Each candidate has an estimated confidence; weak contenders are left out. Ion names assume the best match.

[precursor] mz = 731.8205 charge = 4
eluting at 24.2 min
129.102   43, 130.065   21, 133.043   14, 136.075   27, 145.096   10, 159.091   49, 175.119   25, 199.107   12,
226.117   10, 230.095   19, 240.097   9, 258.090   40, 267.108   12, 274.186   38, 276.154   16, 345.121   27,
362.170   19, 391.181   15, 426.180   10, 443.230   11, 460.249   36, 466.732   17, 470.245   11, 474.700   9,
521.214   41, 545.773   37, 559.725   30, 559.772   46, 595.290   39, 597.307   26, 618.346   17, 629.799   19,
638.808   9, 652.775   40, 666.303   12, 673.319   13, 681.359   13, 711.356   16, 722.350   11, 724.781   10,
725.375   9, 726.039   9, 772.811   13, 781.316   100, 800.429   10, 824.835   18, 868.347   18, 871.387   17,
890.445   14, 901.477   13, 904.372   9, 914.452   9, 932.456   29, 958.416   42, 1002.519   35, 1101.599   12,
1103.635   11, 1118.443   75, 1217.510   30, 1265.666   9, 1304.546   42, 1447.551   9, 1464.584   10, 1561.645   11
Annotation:
175.119	y1 +R
274.186	y2 +V
460.249	y4 +GE
597.307	y5 +H
711.356	y6 +N
871.387	y7 +C[Carbamidomethyl]
958.416	y8 +S
1118.443	y9 +C[Carbamidomethyl]
559.725	y9(2+)
1217.510	y10 +V
1304.546	y11 +S
652.775	y11(2+)
1464.584	y12 +C[Carbamidomethyl]
781.316	y13(2+) +P
521.214	y13(3+)
824.835	y14(2+) +S
868.347	y15(2+) +S
932.456	b8
466.732	b8(2+)
559.772	b9(2+) +W
595.290	b10(2+) +A
638.808	b11(2+) +S
443.230	y4-NH3
1447.551	y12-NH3
772.811	y13-NH3(2+)
914.452	b8-H2O
629.799	b11-H2O(2+)
673.319	b12-H2O(2+)
230.095	int PC[Carbamidomethyl]-CO
258.090	int PC[Carbamidomethyl]
267.108	int HE
345.121	int SPC[Carbamidomethyl]
133.043	imm. C(cam)
159.091	imm. W
Possible sequences:
1. KIHEHGTEWASSPC[Carbamidomethyl]SVC[Carbamidomethyl]SC[Carbamidomethyl]NHGEVR	0.99
Theoretical neutral mass: 2923.2548 Da; Matched intensity: 68%; Cleavages seen: 16 of 24; Source protein: Extracellular matrix organizing protein FRAS1 (FRAS1, Q86XX4); Residues: 100-124

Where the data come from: Organism(s): Homo sapiens. Experimental condition: clinical group: histologically normal; time: fetal; material: heart; extract: basic reversed-phase peptide fractionation; method: basic reversed-phase fractionation, LTQ Orbitrap Elite; fraction: 26. Cleavage enzyme: trypsin. The experiment used HCD for fragmentation.